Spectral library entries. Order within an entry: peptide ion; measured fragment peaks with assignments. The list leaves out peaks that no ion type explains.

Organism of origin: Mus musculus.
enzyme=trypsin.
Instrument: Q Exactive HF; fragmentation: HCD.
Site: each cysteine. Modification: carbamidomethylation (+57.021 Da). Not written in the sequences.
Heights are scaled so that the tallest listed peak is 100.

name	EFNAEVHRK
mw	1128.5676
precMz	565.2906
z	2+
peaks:
(84.045,21) "immonium E-H2O"
(84.082,18) "immonium K-NH3"
(102.056,17) "a1"
(110.072,16) "immonium H"
(120.082,27) "immonium F"
(129.103,28) "y1-H2O"
(147.113,19) "y1"
(249.124,84) "a2"
(259.109,20) "b2-H2O"
(277.120,24) "b2"
(303.215,25) "y2"
(373.154,36) "b3-H2O"
(427.239,30) "y7^2"
(440.275,50) "y3"
(444.189,22) "b4-H2O"
(500.771,21) "y8^2"
(539.344,51) "y4"
(556.284,100) "precursor-H2O^2"
(668.380,43) "y5"
(739.424,24) "y6"
(853.467,73) "y7"
Assignment confidence: almost certain

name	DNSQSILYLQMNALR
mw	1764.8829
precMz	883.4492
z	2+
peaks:
(136.075,40) "immonium Y"
(175.119,27) "y1"
(230.077,27) "b2"
(288.202,22) "y2"
(456.250,11) "y4-NH3"
(514.186,12) "b5-H2O"
(604.319,17) "y5"
(732.374,29) "y6"
(845.467,57) "y7"
(1008.526,81) "y8"
(1121.618,100) "y9"
(1234.686,37) "y10"
(1321.712,28) "y11"
Assignment confidence: almost certain